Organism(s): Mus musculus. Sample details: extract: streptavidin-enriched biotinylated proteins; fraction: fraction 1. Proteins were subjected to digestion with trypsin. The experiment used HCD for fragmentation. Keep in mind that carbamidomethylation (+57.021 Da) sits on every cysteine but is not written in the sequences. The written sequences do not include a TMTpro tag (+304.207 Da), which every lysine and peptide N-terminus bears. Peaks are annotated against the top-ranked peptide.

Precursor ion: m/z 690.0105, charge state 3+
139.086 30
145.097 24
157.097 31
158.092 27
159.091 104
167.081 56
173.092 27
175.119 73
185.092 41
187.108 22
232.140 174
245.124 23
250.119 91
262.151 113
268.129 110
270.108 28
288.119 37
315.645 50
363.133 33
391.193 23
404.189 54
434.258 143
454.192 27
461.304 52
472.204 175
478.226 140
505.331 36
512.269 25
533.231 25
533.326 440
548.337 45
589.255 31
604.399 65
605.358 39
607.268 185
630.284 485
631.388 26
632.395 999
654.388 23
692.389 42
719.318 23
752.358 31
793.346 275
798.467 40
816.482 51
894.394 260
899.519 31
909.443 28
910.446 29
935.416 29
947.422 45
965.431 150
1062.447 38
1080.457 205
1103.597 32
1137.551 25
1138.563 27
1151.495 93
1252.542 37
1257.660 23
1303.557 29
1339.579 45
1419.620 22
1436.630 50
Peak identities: 175.119 y1 +R, 262.151 y2 +S, 391.193 y3 +E, 478.226 y4 +S, 607.268 y5 +E, 793.346 y6 +W, 894.394 y7 +T, 965.431 y8 +A, 1080.457 y9 +D, 1151.495 y10 +A, 1252.542 y11 +T, 1339.579 y12 +S, 1436.630 y13 +P, 434.258 b1 +E, 533.326 b2 +V, 632.395 b3 +V, 816.482 b5 +PS, 1103.597 b8 +TAD, 158.092 y1-NH3, 245.124 y2-NH3, 589.255 y5-H2O, 947.422 y8-H2O, 1062.447 y9-H2O, 798.467 b5-H2O, 899.519 b6-H2O, 1257.660 b10-H2O, 505.331 a2, 604.399 a3, 145.097 internal TA-CO, 157.097 internal PS-CO, 167.081 internal PS-H2O, 173.092 internal TA, 185.092 internal PS, 270.108 internal TAD-H2O, 288.119 internal TAD, 472.204 internal PSTAD, 159.091 immonium W
Peptide call: EVVPSTADATWESESR (prob. 0.99)
Modifications: only the fixed ones | Monoisotopic mass: 2067.0081 Da | Share of listed intensity explained: 72% | Bonds covered: 15 of 15 | Source protein: Neurocan core protein (Ncan, P55066) | Species: Mus musculus